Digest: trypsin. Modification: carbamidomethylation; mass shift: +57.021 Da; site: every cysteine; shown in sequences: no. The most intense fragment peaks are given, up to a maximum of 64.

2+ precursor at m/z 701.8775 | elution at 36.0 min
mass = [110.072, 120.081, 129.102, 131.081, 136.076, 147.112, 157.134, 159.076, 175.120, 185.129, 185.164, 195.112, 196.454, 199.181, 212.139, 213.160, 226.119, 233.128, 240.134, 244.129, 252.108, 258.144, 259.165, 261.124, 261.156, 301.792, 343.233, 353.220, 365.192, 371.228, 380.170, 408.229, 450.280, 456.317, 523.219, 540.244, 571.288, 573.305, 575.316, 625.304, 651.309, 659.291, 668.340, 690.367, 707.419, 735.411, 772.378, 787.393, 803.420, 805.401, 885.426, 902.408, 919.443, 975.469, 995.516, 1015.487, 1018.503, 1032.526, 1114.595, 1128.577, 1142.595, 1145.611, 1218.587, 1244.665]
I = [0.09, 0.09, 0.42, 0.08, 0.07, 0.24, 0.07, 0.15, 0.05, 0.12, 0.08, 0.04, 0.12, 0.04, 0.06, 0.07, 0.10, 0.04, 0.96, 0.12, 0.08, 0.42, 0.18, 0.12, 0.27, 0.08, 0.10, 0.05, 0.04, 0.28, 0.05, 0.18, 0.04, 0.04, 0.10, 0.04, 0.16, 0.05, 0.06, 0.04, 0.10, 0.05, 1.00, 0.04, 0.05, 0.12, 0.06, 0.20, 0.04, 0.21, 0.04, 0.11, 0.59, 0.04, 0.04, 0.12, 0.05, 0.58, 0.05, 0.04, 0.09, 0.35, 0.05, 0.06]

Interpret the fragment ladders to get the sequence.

Precursor record: m/z 701.8775 | charge 2+ | neutral mass 1401.740 Da.

y series, read from the C-terminus, starting from water plus a proton (19.018):
y1 147.112: +128.094 = K
y2 261.156: +114.044 = N
y3 408.229: +147.073 = F
y4 571.288: +163.059 = Y
y5 668.340: +97.052 = P
y6 805.401: +137.061 = H
y7 919.443: +114.042 = N
y8 1032.526: +113.083 = L/I
y9 1145.611: +113.085 = L/I
y10 1244.665: +99.054 = V
Last y -> MH+ (whole peptide): 158.08 = a gap that may be A + S, or G + T (this step gives no order)

Reading the b ions from the N-terminus, with a proton (1.007) as the start:
b2 159.076: +158.069 = a gap that may be A + S, or G + T (this step gives no order)
b3 258.144: +99.068 = V
b4 371.228: +113.084 = L/I
b 735.411: +364.183 = a stretch of undetermined residues
b 1142.595: +407.184 = a stretch of undetermined residues
From the end of the b ladder to the whole peptide (MH+, less water): 242.14 = a gap that may be E + L/I, or K + N (this step gives no order)

So far the sequence reads <gap 158.069>VLLNHPYFNK, with masses in place of the unread parts. L is written for L/I.

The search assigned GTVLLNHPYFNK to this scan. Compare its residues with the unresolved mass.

Gap 158.069 -> GT (158.069)
Whole peptide: calculated 1401.740 Da, measured 1401.740.

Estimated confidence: confident
Peak identities: 110.07 -> H immonium | 120.08 -> F immonium | 129.10 -> y1-18 | 131.08 -> a2 | 136.08 -> Y immonium | 147.11 -> y1 | 159.08 -> b2 | 185.16 -> VL-28 internal | 213.16 -> VL internal | 233.13 -> PY-28 internal | 240.13 -> b3-18 | 244.13 -> y2-17 | 252.11 -> NH internal | 258.14 -> b3 | 261.12 -> PY internal | 261.16 -> y2 | 343.23 -> a4 | 353.22 -> b4-18 | 365.19 -> LNH internal | 371.23 -> b4 | 408.23 -> y3 | 571.29 -> y4 | 573.31 -> y9^2 | 651.31 -> y5-17 | 668.34 -> y5 | 707.42 -> a7 | 735.41 -> b7 | 805.40 -> y6 | 902.41 -> y7-17 | 919.44 -> y7 | 1015.49 -> y8-17 | 1032.53 -> y8 | 1128.58 -> y9-17 | 1142.60 -> b10 | 1145.61 -> y9 | 1244.67 -> y10